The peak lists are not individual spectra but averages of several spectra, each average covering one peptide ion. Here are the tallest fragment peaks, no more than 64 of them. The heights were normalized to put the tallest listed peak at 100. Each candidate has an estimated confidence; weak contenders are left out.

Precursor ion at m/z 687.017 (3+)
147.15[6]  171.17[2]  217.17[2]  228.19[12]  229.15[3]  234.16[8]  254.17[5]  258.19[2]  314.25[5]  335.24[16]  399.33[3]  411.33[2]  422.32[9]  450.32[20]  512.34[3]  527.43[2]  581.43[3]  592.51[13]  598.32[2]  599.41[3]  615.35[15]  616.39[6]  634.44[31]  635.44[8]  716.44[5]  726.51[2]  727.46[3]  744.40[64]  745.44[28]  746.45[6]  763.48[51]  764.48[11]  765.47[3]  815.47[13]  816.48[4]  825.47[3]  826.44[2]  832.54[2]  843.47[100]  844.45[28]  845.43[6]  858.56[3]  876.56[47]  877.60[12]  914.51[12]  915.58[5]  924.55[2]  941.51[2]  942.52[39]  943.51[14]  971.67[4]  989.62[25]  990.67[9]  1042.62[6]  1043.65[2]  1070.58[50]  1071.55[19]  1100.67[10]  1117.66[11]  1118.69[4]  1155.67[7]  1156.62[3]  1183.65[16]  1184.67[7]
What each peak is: y1+ +K at 147.15, y2+ +S at 234.16, y3+ +T at 335.24, y4+ +D at 450.32, y6+ +AL at 634.44, y7+ +E at 763.48, y8+ +L at 876.56, y9+ +L at 989.62, y10+ +Q at 1117.66, b2+ +RP at 254.17, b5+ +DMD at 615.35, b6+ +E at 744.40, b7+ +V at 843.47, b7++ at 422.32, b8+ +V at 942.52, b9+ +Q at 1070.58, b10+ +L at 1183.65, b10++ at 592.51, y2-NH3+ at 217.17, y8-H2O+ at 858.56, y9-H2O+ at 971.67, y10-NH3+ at 1100.67, b5-NH3+ at 598.32, b7-H2O+ at 825.47, b8-H2O+ at 924.55, a6+ at 716.44, a7+ at 815.47, a8+ at 914.51, y6+ iso1 at 635.44, y7+ iso1 at 764.48, b7+ iso1 at 844.45, y8+ iso1 at 877.60, b8+ iso1 at 943.51, y9+ iso1 at 990.67, b9+ iso1 at 1071.55, y10+ iso1 at 1118.69, b10+ iso1 at 1184.67
Top candidate: RPDMDEVVQLLEALDTSK, probability 99%
Chemical formula: C87H147N23O32S | Explained intensity: 85% | Order not shown by the fragments: R1-P2, D3-D5, A13-L14

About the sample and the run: Sample: Zea mays. Which fragmentation method? HCD. Expect fragment mass errors of up to 0.5 m/z.